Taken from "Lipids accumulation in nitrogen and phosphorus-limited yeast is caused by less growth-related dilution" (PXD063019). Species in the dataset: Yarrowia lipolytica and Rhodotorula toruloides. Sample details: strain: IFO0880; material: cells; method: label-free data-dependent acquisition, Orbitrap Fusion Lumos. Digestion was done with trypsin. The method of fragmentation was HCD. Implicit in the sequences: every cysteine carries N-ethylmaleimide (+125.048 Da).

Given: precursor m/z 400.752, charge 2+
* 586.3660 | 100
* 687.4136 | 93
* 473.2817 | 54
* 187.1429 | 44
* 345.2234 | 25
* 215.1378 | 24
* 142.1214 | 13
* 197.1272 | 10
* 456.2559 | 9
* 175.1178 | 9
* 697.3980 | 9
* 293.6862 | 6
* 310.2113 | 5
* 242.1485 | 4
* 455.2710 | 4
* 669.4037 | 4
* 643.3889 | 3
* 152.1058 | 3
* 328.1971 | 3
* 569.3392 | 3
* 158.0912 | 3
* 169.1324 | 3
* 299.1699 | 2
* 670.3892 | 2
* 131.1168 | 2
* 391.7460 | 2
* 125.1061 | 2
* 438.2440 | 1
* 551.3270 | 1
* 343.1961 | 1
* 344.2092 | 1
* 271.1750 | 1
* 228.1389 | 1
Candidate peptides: {"ITIQGLR": "99%"}
Modifications: none; Formula: C35H65N11O10; Monoisotopic mass: 799.4916 Da; Intensity explained: 92%; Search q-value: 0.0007; Observed mass: 799.489 Da
Matched peaks:
* 586.3660 | 100 [y5]
* 687.4136 | 93 [y6]
* 473.2817 | 54 [y4]
* 187.1429 | 44 [a2]
* 345.2234 | 25 [y3]
* 215.1378 | 24 [b2]
* 142.1214 | 13 [n/a]
* 197.1272 | 10 [b2-18]
* 456.2559 | 9 [y4-17]
* 175.1178 | 9 [y1]
* 697.3980 | 9 [n/a]
* 293.6862 | 6 [y5^2]
* 310.2113 | 5 [b3-18]
* 242.1485 | 4 [internal IQ]
* 455.2710 | 4 [y4-18]
* 669.4037 | 4 [y6-18]
* 643.3889 | 3 [n/a]
* 152.1058 | 3 [n/a]
* 328.1971 | 3 [y3-17]
* 569.3392 | 3 [y5-17]
* 158.0912 | 3 [y1-17]
* 169.1324 | 3 [n/a]
* 299.1699 | 2 [internal IQG]
* 670.3892 | 2 [y6-17]
* 131.1168 | 2 [n/a]
* 391.7460 | 2 [precursor-18^2]
* 125.1061 | 2 [n/a]
* 438.2440 | 1 [n/a]
* 551.3270 | 1 [n/a]
* 343.1961 | 1 [internal TIQ]
* 344.2092 | 1 [y6^2]
* 271.1750 | 1 [y2-17]
* 228.1389 | 1 [n/a]